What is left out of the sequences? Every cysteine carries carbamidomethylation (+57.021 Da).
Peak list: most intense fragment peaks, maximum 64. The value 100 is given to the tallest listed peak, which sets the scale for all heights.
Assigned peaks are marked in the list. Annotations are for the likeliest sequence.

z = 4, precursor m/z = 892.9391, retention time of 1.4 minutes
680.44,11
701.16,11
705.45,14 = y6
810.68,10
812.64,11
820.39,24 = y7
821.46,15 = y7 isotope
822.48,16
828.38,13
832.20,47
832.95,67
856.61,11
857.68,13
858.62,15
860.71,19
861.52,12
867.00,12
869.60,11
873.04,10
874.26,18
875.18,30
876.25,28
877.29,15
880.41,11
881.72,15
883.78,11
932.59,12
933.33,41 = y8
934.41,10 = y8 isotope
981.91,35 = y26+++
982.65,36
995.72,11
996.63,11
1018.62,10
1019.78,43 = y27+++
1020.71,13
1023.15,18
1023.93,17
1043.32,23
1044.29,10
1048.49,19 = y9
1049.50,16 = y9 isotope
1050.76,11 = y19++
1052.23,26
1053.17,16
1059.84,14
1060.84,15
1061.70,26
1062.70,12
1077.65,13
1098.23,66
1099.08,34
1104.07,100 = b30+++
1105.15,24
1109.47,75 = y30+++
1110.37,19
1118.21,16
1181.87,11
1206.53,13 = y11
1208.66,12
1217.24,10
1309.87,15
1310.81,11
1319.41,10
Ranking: {"ENPTALFHQVCGDRPATLLLESADIDSKDDLK": "85%"}
Modified residues: only the fixed ones; Elemental formula: C153H246N42O54S; Precursor error: -6.8 ppm; Neutral mass: 3567.727 Da; Order not shown by the fragments: E1-N2, P3-A5, F7-D13, R14-E21, S22-A23, S27-D30, L31-K32

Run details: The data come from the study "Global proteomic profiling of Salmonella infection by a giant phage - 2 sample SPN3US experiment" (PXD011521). The digest was prepared with trypsin. Acquired on LTQ Orbitrap Velos. Low-resolution MS/MS; allow 0.5 m/z on fragment masses.